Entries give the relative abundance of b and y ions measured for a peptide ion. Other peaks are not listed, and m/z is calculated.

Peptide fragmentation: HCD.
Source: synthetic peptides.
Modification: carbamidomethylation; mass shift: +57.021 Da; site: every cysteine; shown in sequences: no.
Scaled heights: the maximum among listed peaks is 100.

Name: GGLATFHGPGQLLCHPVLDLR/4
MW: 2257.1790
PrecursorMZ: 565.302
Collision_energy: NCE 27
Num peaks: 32
115.05 4 b2
175.12 2 y1
228.13 28 b3
288.20 52 y2
299.17 6 b4
356.72 6 y6++
400.22 2 b5
425.25 5 y7++
505.27 4 y8++
512.25 1 b11++
516.31 1 y4
525.62 1 y14+++
547.29 2 b6
561.81 7 y9++
571.31 19 y15+++
618.35 6 y10++
620.33 15 y16+++
654.01 53 y17+++
657.67 1 b19+++
677.69 100 y18+++
682.38 2 y11++
710.89 2 y12++
712.44 15 y6
715.39 8 y19+++
759.42 10 y13++
787.93 16 y14++
838.42 2 b9
849.49 2 y7
856.46 4 y15++
929.99 1 y16++
1009.52 2 y8
1023.50 1 b11

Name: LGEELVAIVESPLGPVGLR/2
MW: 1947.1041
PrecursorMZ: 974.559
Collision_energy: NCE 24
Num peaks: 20
175.12 23 y1
300.16 12 b3
345.22 10 y3
429.20 20 b4
541.35 12 y5
542.28 32 b5
598.37 10 y6
641.35 47 b6
712.39 73 b7
808.50 65 y8
825.47 66 b8
895.54 67 y9
924.54 38 b9
1024.58 97 y10
1053.58 30 b10
1123.65 100 y11
1140.61 25 b11
1236.73 57 y12
1307.77 72 y13
1406.84 18 y14

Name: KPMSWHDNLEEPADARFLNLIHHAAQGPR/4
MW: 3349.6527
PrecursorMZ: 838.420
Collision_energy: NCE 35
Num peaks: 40
175.12 23 y1
226.15 11 b2
272.17 5 y2
329.19 7 y3
357.20 8 b3
368.70 70 y7++
437.23 55 y8++
444.23 6 b4
457.25 7 y4
498.72 18 b8++
528.29 35 y5
555.26 8 b9++
567.65 31 y15+++
599.33 100 y6
619.78 12 b10++
630.31 11 b5
662.03 18 y18+++
684.31 8 b11++
705.04 4 y19+++
736.38 81 y7
751.36 6 b19+++
767.37 9 b6
768.35 8 b13++
850.98 39 y15++
873.44 54 y8
882.39 10 b7
907.79 10 y24+++
944.01 5 y17++
986.53 8 y9
992.53 48 y18++
1042.51 6 y27+++
1057.06 10 y19++
1069.51 7 b18++
1121.58 13 y20++
1126.53 7 b19++
1183.07 7 b20++
1238.56 7 b10
1239.62 15 b21++
1308.14 8 b22++
1367.60 10 b11

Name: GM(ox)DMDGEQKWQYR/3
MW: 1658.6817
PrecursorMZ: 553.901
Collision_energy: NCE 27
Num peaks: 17
175.12 5 y1
205.06 12 b2
320.09 9 b3
338.18 4 y2
390.71 2 y5++
454.74 2 y6++
466.24 7 y3
519.26 1 y7++
547.77 23 y8++
605.29 26 y9++
652.32 13 y4
670.81 24 y10++
728.32 100 y11++
780.42 4 y5
908.47 3 y6
1094.54 1 y8
1209.56 1 y9

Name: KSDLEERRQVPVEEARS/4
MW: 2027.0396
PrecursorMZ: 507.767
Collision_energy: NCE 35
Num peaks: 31
106.05 1 y1
216.13 1 b2
262.15 1 y2
331.16 1 b3
333.19 6 y3
394.20 2 y7++
414.56 1 b10+++
429.72 1 b7++
442.91 5 y11+++
446.91 1 b11+++
462.23 3 y4
479.93 1 b12+++
485.93 15 y12+++
507.76 20 y9++
507.77 20 b8++
522.95 1 b13+++
528.94 1 y13+++
565.96 1 b14+++
566.64 15 y14+++
585.81 1 y10++
589.64 1 b15+++
591.27 5 y5
604.98 21 y15+++
633.99 100 y16+++
663.87 1 y11++
690.34 1 y6
783.92 1 b13++
787.39 4 y7
886.46 1 y8
1014.52 1 y9
1014.53 1 b8

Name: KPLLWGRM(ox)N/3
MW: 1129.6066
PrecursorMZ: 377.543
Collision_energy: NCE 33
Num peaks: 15
133.06 14 y1
226.15 28 b2
247.11 1 y4++
280.10 6 y2
319.70 1 b5++
339.24 91 b3
340.15 2 y5++
348.22 1 b6++
426.27 4 b7++
436.20 7 y3
452.32 89 b4
493.22 100 y4
638.40 1 b5
679.30 17 y5
792.38 2 y6

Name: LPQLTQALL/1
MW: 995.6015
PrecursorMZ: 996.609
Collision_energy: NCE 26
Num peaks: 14
211.14 3 b2
245.19 1 y2
316.22 1 y3
339.20 33 b3
444.28 4 y4
452.29 27 b4
545.33 4 y5
553.33 27 b5
658.41 4 y6
681.39 39 b6
752.43 100 b7
786.47 4 y7
865.51 79 b8
883.52 15 y8

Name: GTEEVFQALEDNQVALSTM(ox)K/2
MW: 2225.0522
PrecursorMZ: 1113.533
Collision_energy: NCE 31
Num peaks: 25
147.11 7 y1
159.08 16 b2
288.12 17 b3
294.15 32 y2
395.20 38 y3
417.16 65 b4
482.23 100 y4
516.23 41 b5
595.31 48 y5
663.30 16 b6
666.35 75 y6
765.42 19 y7
791.36 8 b7
862.39 18 b8
893.48 8 y8
975.48 7 b9
1007.52 21 y9
1104.52 4 b10
1122.55 26 y10
1251.59 42 y11
1364.67 36 y12
1435.71 34 y13
1461.65 2 b13
1563.77 12 y14
1710.84 15 y15

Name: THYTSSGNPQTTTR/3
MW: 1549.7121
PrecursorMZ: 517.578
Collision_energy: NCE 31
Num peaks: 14
175.12 7 y1
239.11 23 b2
276.17 8 y2
352.19 100 y6++
377.21 13 y3
402.18 15 b3
473.21 5 b9++
478.26 59 y4
503.22 8 b4
606.32 20 y5
677.29 9 b6
703.37 51 y6
734.31 15 b7
848.35 27 b8